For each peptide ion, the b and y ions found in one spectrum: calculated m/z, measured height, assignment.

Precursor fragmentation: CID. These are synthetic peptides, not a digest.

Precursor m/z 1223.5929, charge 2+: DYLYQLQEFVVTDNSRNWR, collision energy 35
361.198 : 1 [y2]
392.182 : 3 [b3]
475.241 : 6 [y3]
555.245 : 4 [b4]
574.284 : 1 [y9²⁺]
623.818 : 2 [y10²⁺]
631.342 : 1 [y4]
683.304 : 3 [b5]
697.352 : 9 [y11²⁺]
718.374 : 4 [y5]
761.873 : 4 [y12²⁺]
796.388 : 8 [b6]
825.903 : 1 [y13²⁺]
832.417 : 100 [y6]
924.446 : 5 [b7]
946.474 : 5 [y15²⁺]
947.444 : 6 [y7]
986.476 : 1 [b16²⁺]
1028.006 : 10 [y16²⁺]
1043.497 : 2 [b17²⁺]
1048.492 : 6 [y8]
1053.489 : 8 [b8]
1084.548 : 5 [y17²⁺]
1136.537 : 5 [b18²⁺]
1147.560 : 6 [y9]
1200.557 : 11 [b9]
1246.629 : 1 [y10]
1299.626 : 11 [b10]
1393.697 : 8 [y11]
1398.694 : 8 [b11]
1499.742 : 3 [b12]
1522.740 : 2 [y12]
1614.769 : 2 [b13]
1650.798 : 1 [y13]
1728.812 : 1 [b14]
1763.882 : 1 [y14]
1815.844 : 1 [b15]
1891.941 : 1 [y15]

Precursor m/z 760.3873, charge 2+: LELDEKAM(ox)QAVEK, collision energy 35
243.134 : 3 [b2]
276.155 : 3 [y2]
356.218 : 1 [b3]
361.181 : 1 [y6²⁺]
364.695 : 1 [b6²⁺]
375.224 : 3 [y3]
396.700 : 1 [y7²⁺]
400.213 : 1 [b7²⁺]
446.261 : 3 [y4]
460.747 : 1 [y8²⁺]
471.245 : 4 [b4]
525.268 : 6 [y9²⁺]
537.760 : 1 [b9²⁺]
573.279 : 2 [b10²⁺]
574.320 : 3 [y5]
582.782 : 4 [y10²⁺]
600.288 : 4 [b5]
622.813 : 1 [b11²⁺]
639.324 : 27 [y11²⁺]
687.334 : 6 [b12²⁺]
703.845 : 3 [y12²⁺]
721.355 : 7 [y6]
728.383 : 100 [b6]
792.392 : 10 [y7]
799.420 : 3 [b7]
920.487 : 7 [y8]
946.455 : 2 [b8]
1049.530 : 7 [y9]
1074.514 : 1 [b9]
1145.551 : 3 [b10]
1164.557 : 4 [y10]
1244.619 : 5 [b11]
1277.641 : 2 [y11]
1373.662 : 3 [b12]
1406.683 : 1 [y12]

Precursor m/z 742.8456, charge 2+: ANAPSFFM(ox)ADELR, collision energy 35
257.124 : 2 [b3]
288.203 : 3 [y2]
354.177 : 1 [b4]
375.676 : 1 [y6²⁺]
417.246 : 3 [y3]
441.209 : 1 [b5]
449.210 : 1 [y7²⁺]
522.745 : 1 [y8²⁺]
532.273 : 3 [y4]
566.261 : 1 [y9²⁺]
588.278 : 2 [b6]
603.310 : 5 [y5]
614.787 : 100 [y10²⁺]
650.306 : 42 [y11²⁺]
707.327 : 1 [y12²⁺]
735.346 : 1 [b7]
750.345 : 4 [y6]
882.381 : 1 [b8]
897.413 : 13 [y7]
953.419 : 1 [b9]
1044.482 : 5 [y8]
1068.446 : 2 [b10]
1131.514 : 4 [y9]
1197.488 : 1 [b11]
1228.567 : 14 [y10]
1299.604 : 1 [y11]
1310.572 : 1 [b12]

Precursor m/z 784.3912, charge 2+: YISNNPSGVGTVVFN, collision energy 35
277.155 : 2 [b2]
280.129 : 25 [y2]
364.187 : 2 [b3]
379.198 : 27 [y3]
478.230 : 10 [b4]
478.266 : 10 [y4]
579.314 : 17 [y5]
592.273 : 36 [b5]
636.335 : 100 [y6]
689.325 : 13 [b6]
735.404 : 17 [y7]
776.357 : 53 [b7]
792.425 : 8 [y8]
833.379 : 12 [b8]
879.457 : 5 [y9]
932.447 : 98 [b9]
976.510 : 53 [y10]
989.469 : 17 [b10]
1090.516 : 15 [b11]
1090.553 : 15 [y11]
1189.585 : 65 [b12]
1204.596 : 4 [y12]
1288.653 : 71 [b13]
1291.628 : 3 [y13]
1435.722 : 12 [b14]

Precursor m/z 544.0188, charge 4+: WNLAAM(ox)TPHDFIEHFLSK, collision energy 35
174.118 : 1 [y3²⁺]
211.124 : 2 [y5³⁺]
234.145 : 1 [y2]
254.138 : 1 [y6³⁺]
301.130 : 14 [b2]
316.182 : 2 [y5²⁺]
347.229 : 1 [y3]
379.198 : 1 [y9³⁺]
414.214 : 7 [b3]
437.245 : 1 [y7²⁺]
457.235 : 3 [y11³⁺]
485.251 : 5 [b4]
490.917 : 2 [y12³⁺]
494.297 : 4 [y4]
510.779 : 2 [y8²⁺]
519.745 : 5 [b9²⁺]
556.288 : 1 [b5]
560.593 : 2 [b14³⁺]
563.608 : 38 [y14³⁺]
568.293 : 1 [y9²⁺]
577.258 : 3 [b10²⁺]
587.287 : 100 [y15³⁺]
631.356 : 2 [y5]
636.822 : 3 [y10²⁺]
650.793 : 1 [b11²⁺]
662.996 : 13 [y17³⁺]
676.321 : 4 [b17³⁺]
685.349 : 9 [y11²⁺]
703.323 : 1 [b6]
707.335 : 2 [b12²⁺]
735.872 : 6 [y12²⁺]
760.399 : 2 [y6]
771.856 : 1 [b13²⁺]
809.390 : 7 [y13²⁺]
840.385 : 1 [b14²⁺]
844.909 : 21 [y14²⁺]
873.483 : 1 [y7]
880.427 : 16 [y15²⁺]
901.424 : 1 [b8]
936.969 : 1 [y16²⁺]
970.462 : 1 [b16²⁺]
1020.551 : 1 [y8]
1038.483 : 1 [b9]
1135.578 : 1 [y9]

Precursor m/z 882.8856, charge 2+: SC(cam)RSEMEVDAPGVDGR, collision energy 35
248.070 : 1 [b2]
347.167 : 1 [y3]
404.171 : 2 [b3]
443.225 : 1 [y9²⁺]
446.236 : 1 [y4]
490.202 : 1 [b8²⁺]
491.203 : 1 [b4]
503.257 : 4 [y5]
573.266 : 1 [y11²⁺]
583.234 : 2 [b10²⁺]
600.310 : 7 [y6]
620.246 : 5 [b5]
660.271 : 1 [b12²⁺]
671.347 : 84 [y7]
681.304 : 1 [y13²⁺]
709.806 : 2 [b13²⁺]
751.286 : 4 [b6]
759.354 : 3 [y14²⁺]
767.319 : 1 [b14²⁺]
786.374 : 4 [y8]
795.830 : 2 [b15²⁺]
839.370 : 6 [y15²⁺]
885.442 : 1 [y9]
979.397 : 3 [b8]
1014.485 : 1 [y10]
1094.424 : 100 [b9]
1145.526 : 6 [y11]
1165.461 : 9 [b10]
1262.514 : 1 [b11]
1274.568 : 1 [y12]
1319.536 : 1 [b12]
1361.600 : 2 [y13]
1418.604 : 1 [b13]
1517.701 : 1 [y14]
1533.631 : 21 [b14]
1590.652 : 1 [b15]